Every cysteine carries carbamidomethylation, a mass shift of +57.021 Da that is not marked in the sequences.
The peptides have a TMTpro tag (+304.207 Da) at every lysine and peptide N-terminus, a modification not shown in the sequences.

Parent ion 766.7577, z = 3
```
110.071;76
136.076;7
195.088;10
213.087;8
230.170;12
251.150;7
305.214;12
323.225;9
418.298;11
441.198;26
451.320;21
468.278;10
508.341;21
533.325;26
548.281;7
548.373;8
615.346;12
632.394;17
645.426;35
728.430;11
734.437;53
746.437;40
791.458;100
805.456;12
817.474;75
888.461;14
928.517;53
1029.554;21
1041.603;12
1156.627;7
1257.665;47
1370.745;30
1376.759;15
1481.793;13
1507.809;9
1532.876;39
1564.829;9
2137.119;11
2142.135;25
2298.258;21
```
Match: LDVNAPDIDIHGPEGK
How sure: 0.99
PTMs: only the fixed ones
Chemical formula: C89[13C]14H166N22[15N]4O32
Share of listed intensity explained: 77%
Bonds covered: 13 of 15
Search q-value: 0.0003
Neutral mass: 2297.251 Da
Fragment assignments:
```
110.071;76 <immonium H>
136.076;7 <n/a>
195.088;10 <int HG>
213.087;8 <int PD>
230.170;12 <n/a>
251.150;7 <int IH>
305.214;12 <intact tag>
323.225;9 <n/a>
418.298;11 <b1>
441.198;26 <int PDID>
451.320;21 <y1>
468.278;10 <n/a>
508.341;21 <y2>
533.325;26 <b2>
548.281;7 <n/a>
548.373;8 <n/a>
615.346;12 <n/a>
632.394;17 <b3>
645.426;35 <n/a>
728.430;11 <b4-H2O>
734.437;53 <y4>
746.437;40 <b4>
791.458;100 <y5>
805.456;12 <n/a>
817.474;75 <b5>
888.461;14 <n/a>
928.517;53 <y6>
1029.554;21 <b7>
1041.603;12 <y7>
1156.627;7 <y8>
1257.665;47 <b9>
1370.745;30 <b10>
1376.759;15 <n/a>
1481.793;13 <y11>
1507.809;9 <b11>
1532.876;39 <n/a>
1564.829;9 <b12>
2137.119;11 <n/a>
2142.135;25 <n/a>
2298.258;21 <parent>
```

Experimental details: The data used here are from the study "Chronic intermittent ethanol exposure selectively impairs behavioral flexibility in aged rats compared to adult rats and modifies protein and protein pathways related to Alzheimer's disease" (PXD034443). Species: Rattus norvegicus. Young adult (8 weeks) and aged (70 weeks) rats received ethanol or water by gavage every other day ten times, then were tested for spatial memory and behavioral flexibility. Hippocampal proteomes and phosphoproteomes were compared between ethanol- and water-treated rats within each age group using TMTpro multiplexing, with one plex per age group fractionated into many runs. Enzymatic digestion was performed using trypsin. Acquired on Q Exactive HF.